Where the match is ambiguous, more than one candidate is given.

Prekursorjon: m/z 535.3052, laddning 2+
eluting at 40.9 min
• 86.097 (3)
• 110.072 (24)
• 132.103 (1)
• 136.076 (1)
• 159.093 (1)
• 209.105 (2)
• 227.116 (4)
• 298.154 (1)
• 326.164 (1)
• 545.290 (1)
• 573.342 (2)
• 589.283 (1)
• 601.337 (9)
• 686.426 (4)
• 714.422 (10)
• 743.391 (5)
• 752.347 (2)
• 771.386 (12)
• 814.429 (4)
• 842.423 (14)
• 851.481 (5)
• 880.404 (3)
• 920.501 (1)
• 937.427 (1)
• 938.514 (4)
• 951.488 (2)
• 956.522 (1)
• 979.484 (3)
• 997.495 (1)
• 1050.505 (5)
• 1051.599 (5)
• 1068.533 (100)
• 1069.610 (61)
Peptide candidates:
1. RTITELHSI	0.98
PTMs: none
Chemical formula: C46H80N14O15
Precursor error: +2.9 ppm
Bonds covered: 4 of 8
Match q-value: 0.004
Protein match: Ciliogenesis and planar polarity effector 1 (CPLANE1, Q9H799)
Protein positions: 564-572
Organism: Homo sapiens
Precursor neutral mass: 1068.596 Da
Order taken from the database: R1-E5
Peak assignments:
| m/z | ion |
|---|---|
| 86.097 | imm(L/I) |
| 110.072 | imm(H) |
| 132.103 | y1 |
| 573.342 | a5 |
| 601.337 | b5 |
| 686.426 | a6 |
| 714.422 | b6 |
| 851.481 | b7 |
| 920.501 | b8-H2O |
| 938.514 | b8 |
| 1069.610 | precursor |
Likely interfering peptide: RM[Oxidation]VEGYQGL (2+, m/z 534.76): b5 589.283, b6 752.347, b7 880.404, b8 937.427

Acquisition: The sample comes from Homo sapiens. Conditions of this sample: run type: fraction series; strain: SK-N-MC expressing HLA-A*02:01; material: cells; health: Ewing sarcoma; treatment: untreated; extract: HLA class I peptides (bb7.2 immunoprecipitation); fraction: 7. Enzyme field: none; sample not digested. MS used: Orbitrap Fusion.